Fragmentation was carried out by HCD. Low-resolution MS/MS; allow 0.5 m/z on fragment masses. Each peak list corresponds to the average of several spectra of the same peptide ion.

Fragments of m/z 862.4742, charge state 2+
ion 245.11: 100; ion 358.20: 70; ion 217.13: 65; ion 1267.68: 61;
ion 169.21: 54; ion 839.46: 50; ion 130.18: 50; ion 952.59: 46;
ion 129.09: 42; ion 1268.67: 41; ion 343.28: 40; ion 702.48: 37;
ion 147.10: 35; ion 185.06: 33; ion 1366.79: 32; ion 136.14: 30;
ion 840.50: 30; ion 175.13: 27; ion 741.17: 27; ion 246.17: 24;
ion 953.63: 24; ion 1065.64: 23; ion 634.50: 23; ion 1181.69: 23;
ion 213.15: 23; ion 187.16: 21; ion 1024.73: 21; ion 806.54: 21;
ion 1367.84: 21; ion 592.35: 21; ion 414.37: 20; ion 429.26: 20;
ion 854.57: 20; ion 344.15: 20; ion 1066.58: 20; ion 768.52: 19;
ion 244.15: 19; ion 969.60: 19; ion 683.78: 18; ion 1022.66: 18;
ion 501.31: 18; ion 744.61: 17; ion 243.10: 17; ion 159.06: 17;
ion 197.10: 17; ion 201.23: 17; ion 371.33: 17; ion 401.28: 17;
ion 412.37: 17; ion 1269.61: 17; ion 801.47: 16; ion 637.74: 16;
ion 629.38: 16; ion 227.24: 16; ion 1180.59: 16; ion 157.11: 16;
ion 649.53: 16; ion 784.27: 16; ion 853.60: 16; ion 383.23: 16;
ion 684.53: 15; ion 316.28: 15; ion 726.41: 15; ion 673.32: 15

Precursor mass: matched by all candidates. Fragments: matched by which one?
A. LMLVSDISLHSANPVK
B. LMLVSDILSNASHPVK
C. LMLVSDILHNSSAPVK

Answer: C

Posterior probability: 0.99
Peak annotations:
| m/z | ion |
|---|---|
| 245.11 | b2 |
| 358.20 | b3 |
| 217.13 | a2 |
| 1267.68 | y12 |
| 839.46 | y8 |
| 952.59 | y9 |
| 129.09 | y1-H2O |
| 1268.67 | y12 13C |
| 343.28 | y3 |
| 702.48 | y7 |
| 147.10 | y1 |
| 1366.79 | y13 |
| 840.50 | y8 13C |
| 246.17 | y2 |
| 953.63 | y9 13C |
| 1065.64 | y10 |
| 634.50 | y12^2 |
| 1367.84 | y13 13C |
| 414.37 | y4 |
| 429.26 | a4 |
| 1066.58 | y10 13C |
| 1022.66 | b9 |
| 501.31 | y5 |
| 1180.59 | y11 |
| 853.60 | prec-H2O^2 |